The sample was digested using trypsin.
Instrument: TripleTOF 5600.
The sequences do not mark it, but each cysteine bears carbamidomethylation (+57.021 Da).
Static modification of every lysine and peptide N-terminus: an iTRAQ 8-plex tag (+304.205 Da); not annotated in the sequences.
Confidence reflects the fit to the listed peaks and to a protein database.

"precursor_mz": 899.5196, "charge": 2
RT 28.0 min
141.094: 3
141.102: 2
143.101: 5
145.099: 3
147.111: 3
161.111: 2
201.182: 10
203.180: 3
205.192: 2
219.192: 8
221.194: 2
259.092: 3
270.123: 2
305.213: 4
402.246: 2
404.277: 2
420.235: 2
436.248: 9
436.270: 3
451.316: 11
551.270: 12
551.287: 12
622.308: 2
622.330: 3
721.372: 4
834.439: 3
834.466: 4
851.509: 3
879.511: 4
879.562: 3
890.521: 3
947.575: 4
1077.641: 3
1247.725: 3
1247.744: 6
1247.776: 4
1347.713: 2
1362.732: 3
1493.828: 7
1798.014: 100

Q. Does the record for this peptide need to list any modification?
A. Yes. Modification list: deamidation on N2.

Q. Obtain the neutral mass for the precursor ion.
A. With 1.00728 as the proton mass, (m/z − 1.00728) × 2 = 1797.025 Da.

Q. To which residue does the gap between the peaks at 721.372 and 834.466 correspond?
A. The peaks are 113.094 apart, matching leucine or isoleucine (L/I) with residue mass 113.084.

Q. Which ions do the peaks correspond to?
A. y(1) 451.316; y(7) 1077.641; y(9) 1247.744; b(1) 436.248; b(2) 551.287; b(3) 622.308; b(4) 721.372; b(5) 834.466; b(10) 1347.713; y(5)-NH3 834.439; parent-H2O²⁺ 890.521; parent 1798.014; tag ion 305.213

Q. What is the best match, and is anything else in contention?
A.
- MN[Deamidated]AVLLAEEAK [very strong, 99%]

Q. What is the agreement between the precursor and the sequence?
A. Against the calculated m/z of 899.5156, the error is +4.4 ppm.

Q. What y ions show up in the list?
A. y1, y7 and y9.

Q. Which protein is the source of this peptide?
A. Uncharacterized protein (Ahy_A06g027645, A0A445CPC1), residues 984 to 994 (not unique: other genes encoding it, 1).